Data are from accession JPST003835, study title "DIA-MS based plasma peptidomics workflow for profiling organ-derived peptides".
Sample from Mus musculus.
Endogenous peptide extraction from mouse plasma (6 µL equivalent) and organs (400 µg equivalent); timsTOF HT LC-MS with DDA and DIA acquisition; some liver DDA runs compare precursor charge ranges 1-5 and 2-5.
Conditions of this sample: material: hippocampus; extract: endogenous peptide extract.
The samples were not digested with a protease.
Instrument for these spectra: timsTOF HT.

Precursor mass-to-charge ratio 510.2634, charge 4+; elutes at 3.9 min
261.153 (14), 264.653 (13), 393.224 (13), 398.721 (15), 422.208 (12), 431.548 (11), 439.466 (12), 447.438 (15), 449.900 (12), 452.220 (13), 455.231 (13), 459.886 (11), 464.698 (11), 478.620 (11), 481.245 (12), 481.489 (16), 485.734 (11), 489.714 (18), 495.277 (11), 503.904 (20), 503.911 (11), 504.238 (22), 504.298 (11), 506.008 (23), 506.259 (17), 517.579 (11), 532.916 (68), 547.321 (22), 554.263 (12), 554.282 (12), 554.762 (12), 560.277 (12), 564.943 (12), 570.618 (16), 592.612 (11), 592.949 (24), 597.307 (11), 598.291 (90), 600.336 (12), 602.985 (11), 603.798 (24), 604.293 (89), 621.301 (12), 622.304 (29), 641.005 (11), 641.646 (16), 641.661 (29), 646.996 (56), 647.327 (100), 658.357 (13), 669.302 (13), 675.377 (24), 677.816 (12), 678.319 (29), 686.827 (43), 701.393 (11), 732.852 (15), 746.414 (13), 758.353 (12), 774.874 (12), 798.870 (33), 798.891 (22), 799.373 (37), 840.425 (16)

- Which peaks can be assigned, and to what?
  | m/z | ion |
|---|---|
| 261.153 | y2 |
| 547.321 | y5 |
| 675.377 | y6 |
| 746.414 | y7 |
| 622.304 | y12(2+) |
| 686.827 | y13(2+) |
| 503.904 | y14(3+) |
| 798.870 | y15(2+) |
| 532.916 | y15(3+) |
| 570.618 | y16(3+) |
| 604.293 | y17(3+) |
| 646.996 | y18(3+) |
| 431.548 | b12(3+) |
| 455.231 | b13(3+) |
| 774.874 | b15(2+) |
| 658.357 | y6-NH3 |
| 677.816 | y13-H2O(2+) |
| 678.319 | y13-NH3(2+) |
| 506.008 | precursor-NH3(4+) |
| 504.238 | y14(3+) M+1 |
| 506.259 | precursor-NH3(4+) M+1 |
| 647.327 | y18(3+) M+1 |
| 799.373 | y15(2+) M+1 |

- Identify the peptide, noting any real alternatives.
  * VKTISHESGEHSAQGKTKN (99%)

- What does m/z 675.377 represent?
  Identity of m/z 675.377: y6 - the last 6 residues (QGKTKN), charge 1+.

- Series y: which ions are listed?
  y2, y5, y6, y7, y12, y13, y14, y15, y16, y17 and y18.

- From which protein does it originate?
  Endomucin (Emcn, Q9R0H2), residues 243 to 261.